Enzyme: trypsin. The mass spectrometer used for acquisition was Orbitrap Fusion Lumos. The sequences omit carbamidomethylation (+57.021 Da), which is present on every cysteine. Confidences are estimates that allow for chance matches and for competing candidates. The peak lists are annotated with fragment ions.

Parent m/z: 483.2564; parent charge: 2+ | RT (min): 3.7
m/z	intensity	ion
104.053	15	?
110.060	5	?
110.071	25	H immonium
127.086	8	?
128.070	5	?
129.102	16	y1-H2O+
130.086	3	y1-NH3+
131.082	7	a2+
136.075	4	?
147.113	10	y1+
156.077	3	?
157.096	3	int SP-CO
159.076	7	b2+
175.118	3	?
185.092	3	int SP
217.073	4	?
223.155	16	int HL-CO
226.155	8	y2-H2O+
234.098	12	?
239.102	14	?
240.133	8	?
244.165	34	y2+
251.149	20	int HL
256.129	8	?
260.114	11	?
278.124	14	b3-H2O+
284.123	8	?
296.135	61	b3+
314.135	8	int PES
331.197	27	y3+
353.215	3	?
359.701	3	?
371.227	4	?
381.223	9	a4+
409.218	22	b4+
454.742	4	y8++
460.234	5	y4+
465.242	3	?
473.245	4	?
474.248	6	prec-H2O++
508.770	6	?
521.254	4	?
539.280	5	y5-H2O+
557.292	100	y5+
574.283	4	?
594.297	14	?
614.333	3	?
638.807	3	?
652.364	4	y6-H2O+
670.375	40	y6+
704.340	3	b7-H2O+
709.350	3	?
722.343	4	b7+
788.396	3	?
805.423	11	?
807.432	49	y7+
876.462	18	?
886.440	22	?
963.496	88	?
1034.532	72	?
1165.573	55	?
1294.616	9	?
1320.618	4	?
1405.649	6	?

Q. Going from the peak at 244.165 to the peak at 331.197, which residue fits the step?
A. They sit 87.032 apart, and that matches serine (S) (residue mass 87.032).

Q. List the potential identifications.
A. GTHLPESPK (confidence 99%)

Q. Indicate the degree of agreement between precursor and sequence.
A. Since the calculated m/z is 483.2562, the error works out to +0.5 ppm.

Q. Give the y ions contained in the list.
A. y1, y2, y3, y4, y5, y6, y7 and y8.

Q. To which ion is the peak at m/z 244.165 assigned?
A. The ion observed at m/z 244.165 is y2+. It represents the last 2 residues (PK), charge 1+.

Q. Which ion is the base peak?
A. m/z 557.292 is due to y5+, that is, the last 5 residues (PESPK), charge 1+.